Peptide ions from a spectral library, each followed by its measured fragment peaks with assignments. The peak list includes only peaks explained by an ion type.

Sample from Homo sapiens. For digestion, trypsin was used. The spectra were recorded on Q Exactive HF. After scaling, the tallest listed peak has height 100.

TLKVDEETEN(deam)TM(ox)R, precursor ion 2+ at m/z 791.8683
mz 102.055, intensity 11.9, ion immonium E
mz 175.119, intensity 46.4, ion y1
mz 187.144, intensity 100.0, ion a2
mz 215.139, intensity 26.9, ion b2
mz 343.196, intensity 12.4, ion internal-KVD
mz 343.237, intensity 20.6, ion b3
mz 359.203, intensity 63.5, ion y3-CH4SO
mz 423.201, intensity 78.1, ion y3
mz 424.289, intensity 15.8, ion b4-H2O
mz 442.302, intensity 73.2, ion b4
mz 474.231, intensity 20.0, ion y4-CH4SO
mz 538.229, intensity 28.1, ion y4
mz 557.327, intensity 16.3, ion b5
mz 622.281, intensity 31.8, ion b11-H2O(2+)
mz 652.801, intensity 59.0, ion y11-CH4SO(2+)
mz 667.276, intensity 12.7, ion y5
mz 684.801, intensity 70.3, ion y11(2+)
mz 704.322, intensity 14.2, ion y6-CH4SO
mz 759.865, intensity 33.8, ion precursor-CH4SO(2+)
mz 768.315, intensity 21.4, ion y6
mz 782.863, intensity 26.9, ion precursor-H2O(2+)
mz 962.407, intensity 29.0, ion y8-CH4SO
mz 1026.406, intensity 25.8, ion y8
mz 1077.433, intensity 75.1, ion y9-CH4SO
mz 1141.429, intensity 63.9, ion y9
mz 1176.501, intensity 71.8, ion y10-CH4SO
mz 1240.503, intensity 51.0, ion y10
mz 1368.585, intensity 14.4, ion y11
Probability correct: 0.99

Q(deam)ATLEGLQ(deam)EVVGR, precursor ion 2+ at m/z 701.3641
mz 102.055, intensity 19.6, ion a1
mz 173.092, intensity 16.3, ion a2
mz 175.119, intensity 43.3, ion y1
mz 183.076, intensity 12.9, ion b2-H2O
mz 201.088, intensity 18.6, ion b2
mz 232.141, intensity 17.4, ion y2
mz 284.123, intensity 33.1, ion b3-H2O
mz 300.155, intensity 12.4, ion internal-LEG
mz 302.134, intensity 24.1, ion b3
mz 331.206, intensity 8.6, ion y3
mz 397.208, intensity 12.6, ion b4-H2O
mz 430.277, intensity 10.6, ion y4
mz 559.321, intensity 18.1, ion y5
mz 688.361, intensity 30.8, ion y6
mz 801.446, intensity 12.6, ion y7
mz 858.465, intensity 100.0, ion y8
mz 969.498, intensity 9.7, ion y9-H2O
mz 987.508, intensity 71.6, ion y9
mz 1100.591, intensity 18.4, ion y10
mz 1201.630, intensity 9.6, ion y11
Probability correct: 0.99

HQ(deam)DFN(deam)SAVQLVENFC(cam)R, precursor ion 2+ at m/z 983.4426
mz 101.071, intensity 11.7, ion immonium Q
mz 110.071, intensity 100.0, ion immonium H
mz 120.081, intensity 60.4, ion immonium F
mz 175.119, intensity 60.7, ion y1
mz 201.123, intensity 17.9, ion internal-VE-CO
mz 229.117, intensity 14.3, ion internal-VE
mz 239.114, intensity 29.8, ion a2
mz 242.147, intensity 14.2, ion internal-QL
mz 249.098, intensity 32.1, ion b2-H2O
mz 267.108, intensity 75.8, ion b2
mz 382.136, intensity 32.3, ion b3
mz 511.188, intensity 9.7, ion b4-H2O
mz 596.258, intensity 18.2, ion y4
mz 644.228, intensity 16.0, ion b5
mz 725.302, intensity 21.5, ion y5
mz 824.372, intensity 22.1, ion y6
mz 937.461, intensity 19.0, ion y7
mz 974.935, intensity 17.0, ion precursor-NH3(2+)
mz 1065.512, intensity 21.8, ion y8
mz 1164.583, intensity 18.0, ion y9
mz 1322.651, intensity 22.5, ion y11
mz 1437.679, intensity 13.0, ion y12
mz 1584.740, intensity 18.7, ion y13
mz 1585.744, intensity 20.9, ion y13 iso1
mz 1699.776, intensity 27.1, ion y14
mz 1700.770, intensity 34.2, ion y14 iso1
Probability correct: 0.95